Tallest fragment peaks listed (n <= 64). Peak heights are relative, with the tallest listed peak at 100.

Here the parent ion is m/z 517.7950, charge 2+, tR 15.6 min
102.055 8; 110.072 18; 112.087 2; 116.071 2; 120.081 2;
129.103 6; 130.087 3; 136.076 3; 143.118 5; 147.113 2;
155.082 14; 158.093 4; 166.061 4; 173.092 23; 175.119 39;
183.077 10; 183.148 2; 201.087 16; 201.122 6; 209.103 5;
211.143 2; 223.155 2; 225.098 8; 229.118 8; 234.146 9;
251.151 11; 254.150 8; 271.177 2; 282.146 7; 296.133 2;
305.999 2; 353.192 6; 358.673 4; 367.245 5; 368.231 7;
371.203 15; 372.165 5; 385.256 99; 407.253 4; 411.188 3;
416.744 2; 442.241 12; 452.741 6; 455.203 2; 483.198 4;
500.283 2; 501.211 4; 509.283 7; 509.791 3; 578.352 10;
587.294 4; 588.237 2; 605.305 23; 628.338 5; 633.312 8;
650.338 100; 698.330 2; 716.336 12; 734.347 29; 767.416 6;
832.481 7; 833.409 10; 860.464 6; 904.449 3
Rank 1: LHRQDPLR
Assignment confidence: near certain
Molecular formula: C44H75N17O12
Precursor mass error: -2.6 ppm
Explained intensity: 51%
Bonds covered: 5 of 7
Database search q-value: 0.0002
Organism: Clostridioides difficile
Interpreted peaks:
110.072	immonium H
112.087	immonium R-NH3
158.093	y1-NH3+
175.119	y1+
183.148	internal-PL-CO
211.143	internal-PL
223.155	a2+
251.151	b2+
271.177	y2-NH3+
367.245	y3-H2O+
368.231	y3-NH3+
385.256	y3+
407.253	b3+
452.741	y7-NH3++
500.283	y4+
509.283	p-NH3++
628.338	y5+
633.312	b5-NH3+
650.338	b5+
767.416	y6-NH3+

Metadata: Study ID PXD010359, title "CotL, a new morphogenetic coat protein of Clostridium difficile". Derived from Clostridioides difficile 630. Experimental condition: strain: 630; material: spores; extract: total spore proteins, urea 8 M. Digestion enzyme: trypsin. Acquisition: HCD on Q Exactive HF.